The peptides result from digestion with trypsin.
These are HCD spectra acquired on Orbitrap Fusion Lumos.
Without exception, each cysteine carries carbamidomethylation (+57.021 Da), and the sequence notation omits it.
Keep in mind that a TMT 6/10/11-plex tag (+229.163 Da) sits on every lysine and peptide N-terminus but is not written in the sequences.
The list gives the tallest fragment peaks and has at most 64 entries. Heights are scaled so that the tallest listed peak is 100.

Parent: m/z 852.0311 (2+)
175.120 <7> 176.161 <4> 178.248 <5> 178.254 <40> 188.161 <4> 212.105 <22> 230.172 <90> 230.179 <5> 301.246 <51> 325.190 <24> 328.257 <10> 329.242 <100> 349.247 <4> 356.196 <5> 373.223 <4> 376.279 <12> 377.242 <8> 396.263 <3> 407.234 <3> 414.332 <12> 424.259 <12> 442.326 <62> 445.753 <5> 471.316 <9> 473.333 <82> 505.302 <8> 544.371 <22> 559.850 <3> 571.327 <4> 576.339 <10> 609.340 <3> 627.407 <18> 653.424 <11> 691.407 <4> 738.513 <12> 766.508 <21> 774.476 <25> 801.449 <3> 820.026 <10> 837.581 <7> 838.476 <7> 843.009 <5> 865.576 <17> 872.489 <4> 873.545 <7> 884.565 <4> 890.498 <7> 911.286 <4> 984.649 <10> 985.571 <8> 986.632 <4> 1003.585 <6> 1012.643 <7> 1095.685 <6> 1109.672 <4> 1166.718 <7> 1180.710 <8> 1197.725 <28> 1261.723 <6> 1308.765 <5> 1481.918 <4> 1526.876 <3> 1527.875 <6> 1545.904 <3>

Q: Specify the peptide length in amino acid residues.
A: The peptide is 11 residues long.

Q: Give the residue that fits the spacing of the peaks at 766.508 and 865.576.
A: The peaks are 99.068 apart, matching valine (V) with residue mass 99.068.

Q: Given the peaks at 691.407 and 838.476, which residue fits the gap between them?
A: A gap of 147.069 fits phenylalanine (F), residue mass 147.068.

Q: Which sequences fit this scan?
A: VIPNLVFM[Oxidation]APK, probability 99%

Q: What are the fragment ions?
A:
212.105  int. PN
230.172  intact tag
301.246  a1
325.190  int. IPN
329.242  b1
376.279  y1
414.332  a2
424.259  int. PNLV
442.326  b2
473.333  y2
544.371  y3
571.327  int. PNLVF
627.407  y4-CH4SO
653.424  b4
691.407  y4
738.513  a5
766.508  b5
774.476  y5-CH4SO
820.026  prec-CH4SO²⁺
837.581  a6
838.476  y5
865.576  b6
873.545  y6-CH4SO
984.649  a7
986.632  y7-CH4SO
1012.643  b7
1095.685  b8-CH4SO
1166.718  b9-CH4SO
1197.725  y9-CH4SO
1261.723  y9